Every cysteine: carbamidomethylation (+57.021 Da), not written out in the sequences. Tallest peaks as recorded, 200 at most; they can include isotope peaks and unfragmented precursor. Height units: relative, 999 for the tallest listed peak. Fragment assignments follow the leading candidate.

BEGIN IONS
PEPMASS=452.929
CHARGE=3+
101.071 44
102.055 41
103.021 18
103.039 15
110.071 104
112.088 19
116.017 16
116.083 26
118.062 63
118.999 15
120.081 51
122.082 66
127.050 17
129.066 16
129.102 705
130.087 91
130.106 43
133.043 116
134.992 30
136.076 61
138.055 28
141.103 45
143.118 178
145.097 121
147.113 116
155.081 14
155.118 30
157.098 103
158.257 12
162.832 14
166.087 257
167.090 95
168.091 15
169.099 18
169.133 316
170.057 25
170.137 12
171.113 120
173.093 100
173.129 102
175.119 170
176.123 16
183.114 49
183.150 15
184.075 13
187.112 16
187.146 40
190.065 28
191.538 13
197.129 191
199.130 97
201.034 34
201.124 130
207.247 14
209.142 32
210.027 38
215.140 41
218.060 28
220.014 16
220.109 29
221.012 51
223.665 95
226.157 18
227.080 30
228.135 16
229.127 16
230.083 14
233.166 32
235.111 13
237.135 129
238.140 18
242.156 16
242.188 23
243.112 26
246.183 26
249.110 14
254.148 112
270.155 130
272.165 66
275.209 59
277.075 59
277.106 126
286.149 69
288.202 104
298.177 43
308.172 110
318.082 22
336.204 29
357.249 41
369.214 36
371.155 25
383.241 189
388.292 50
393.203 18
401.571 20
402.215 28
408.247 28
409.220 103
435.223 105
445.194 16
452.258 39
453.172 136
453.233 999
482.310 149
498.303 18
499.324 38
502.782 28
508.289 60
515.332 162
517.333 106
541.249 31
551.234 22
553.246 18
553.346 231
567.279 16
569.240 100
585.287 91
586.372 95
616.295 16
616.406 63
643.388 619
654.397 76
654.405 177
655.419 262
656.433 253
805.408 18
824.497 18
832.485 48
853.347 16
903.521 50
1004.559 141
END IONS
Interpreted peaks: y1 (147.113), y2 (275.209), y3 (388.292), y4 (517.333), y5 (616.406), y7 (832.485), y8 (903.521), y9 (1004.559), y9(2+) (502.782), b2 (157.098), b3 (254.148), y1-NH3 (130.087), y4-H2O (499.324), a2 (129.102), a3 (226.157), E immonium (102.055), a2 isotope (130.106)
Call: GVPVTATDVEIKK
Chance of being right: 0.99
Mods: none
Intensity explained: 17%
Backbone bonds with an ion: 10 of 12
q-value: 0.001
Protein: Mitochondrial protein import protein MAS5 (YDJ1, P25491)
Location: 12-24
Neutral mass: 1355.765 Da
Cleavage: one end was not made by the enzyme
Stretches of unproven order: G1-V2, T7-D8

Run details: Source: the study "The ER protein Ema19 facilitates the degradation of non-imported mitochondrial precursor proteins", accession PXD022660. Species in the dataset: Chlamydomonas reinhardtii and Saccharomyces cerevisiae. Proteins were digested with trypsin. Acquisition instrument: Q Exactive HF. Fragments with a clear isotope pattern were recalculated as singly charged ions.